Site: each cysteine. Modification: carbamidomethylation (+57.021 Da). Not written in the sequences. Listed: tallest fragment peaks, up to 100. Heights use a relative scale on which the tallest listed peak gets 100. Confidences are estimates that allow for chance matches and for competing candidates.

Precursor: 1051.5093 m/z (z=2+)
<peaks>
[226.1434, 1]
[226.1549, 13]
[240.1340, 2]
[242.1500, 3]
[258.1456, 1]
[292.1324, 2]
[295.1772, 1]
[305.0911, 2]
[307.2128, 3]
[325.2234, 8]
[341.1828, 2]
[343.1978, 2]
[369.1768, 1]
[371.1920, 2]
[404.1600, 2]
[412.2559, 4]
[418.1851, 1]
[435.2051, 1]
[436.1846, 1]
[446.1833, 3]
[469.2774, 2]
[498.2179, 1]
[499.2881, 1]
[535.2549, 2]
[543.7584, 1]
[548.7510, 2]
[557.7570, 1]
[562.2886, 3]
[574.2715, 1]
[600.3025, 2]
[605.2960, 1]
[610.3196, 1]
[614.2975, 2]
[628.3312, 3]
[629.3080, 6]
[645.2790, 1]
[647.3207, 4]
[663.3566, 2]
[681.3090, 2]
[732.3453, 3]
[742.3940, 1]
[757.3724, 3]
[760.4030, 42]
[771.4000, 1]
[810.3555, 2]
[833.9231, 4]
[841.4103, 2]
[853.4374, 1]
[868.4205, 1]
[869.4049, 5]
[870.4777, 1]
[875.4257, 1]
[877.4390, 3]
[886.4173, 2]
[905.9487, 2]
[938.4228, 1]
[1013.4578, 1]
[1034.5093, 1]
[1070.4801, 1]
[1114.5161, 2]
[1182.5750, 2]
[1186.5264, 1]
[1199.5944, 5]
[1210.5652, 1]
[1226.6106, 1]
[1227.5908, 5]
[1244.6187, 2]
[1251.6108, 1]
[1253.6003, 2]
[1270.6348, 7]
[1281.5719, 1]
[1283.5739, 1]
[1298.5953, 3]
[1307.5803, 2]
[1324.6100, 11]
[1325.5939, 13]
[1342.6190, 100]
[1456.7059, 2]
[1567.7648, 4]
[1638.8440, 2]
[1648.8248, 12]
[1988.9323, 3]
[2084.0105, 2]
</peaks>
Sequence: RCEKTGHSGTLDPKVSGCL
Confidence: confident, 99%
Modifications: only the fixed ones | Chemical formula: C85H144N28O30S2 | Calculated mass: 2101.0045 Da | Explained intensity: 78% | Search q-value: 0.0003 | Source protein: Putative H/ACA ribonucleoprotein complex subunit 4 (dkc-1, O17919) | Location: 102-120 | Species: Caenorhabditis elegans | Precursor neutral mass: 2101.004 Da | Stretches of unproven order: R1-E3, T5-G6, S8-G9, C18-L19
Fragment ions: int PK 226.1549, int EK-H2O 240.1340, int EK 258.1456, y2 292.1324, int SGC 305.0911, int PKV 325.2234, int DPK 341.1828, int VSGC 404.1600, int PKVS 412.2559, a3 418.1851, y4 436.1846, b3 446.1833, int PKVSG 469.2774, y5 535.2549, b10-H2O^2 548.7510, b10^2 557.7570, b4 574.2715, b11-H2O^2 605.2960, b11^2 614.2975, int PKVSGC 629.3080, y6 663.3566, b6 732.3453, y7-H2O 742.3940, y7 760.4030, b15^2 833.9231, a7 841.4103, b7 869.4049, y8 875.4257, b16^2 877.4390, b17^2 905.9487, b8-H2O 938.4228, b9 1013.4578, b10 1114.5161, a11 1199.5944, b11-NH3 1210.5652, b11 1227.5908, b12-H2O 1324.6100, b12-NH3 1325.5939, b12 1342.6190, b14 1567.7648, b15-H2O 1648.8248

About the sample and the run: Sampled organism(s): Caenorhabditis elegans. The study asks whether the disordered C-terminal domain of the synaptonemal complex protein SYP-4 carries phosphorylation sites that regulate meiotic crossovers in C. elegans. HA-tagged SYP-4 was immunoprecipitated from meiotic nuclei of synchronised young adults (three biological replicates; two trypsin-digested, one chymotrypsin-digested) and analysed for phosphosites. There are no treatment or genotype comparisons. Sample conditions: strain: syp-4::ha(ie29); gfp::cosa-1(meIs8); genotype: HA-tagged SYP-4, GFP-tagged COSA-1; material: meiotic nuclei from germline; time: young adult (48 hours after L1); medium: peptone-enriched nematode growth medium with E. coli OP50; treatment: bait: anti-HA antibody (SYP-4::HA); extract: anti-HA immunoprecipitation, in-gel digestion. The protein sample was treated with chymotrypsin for digestion.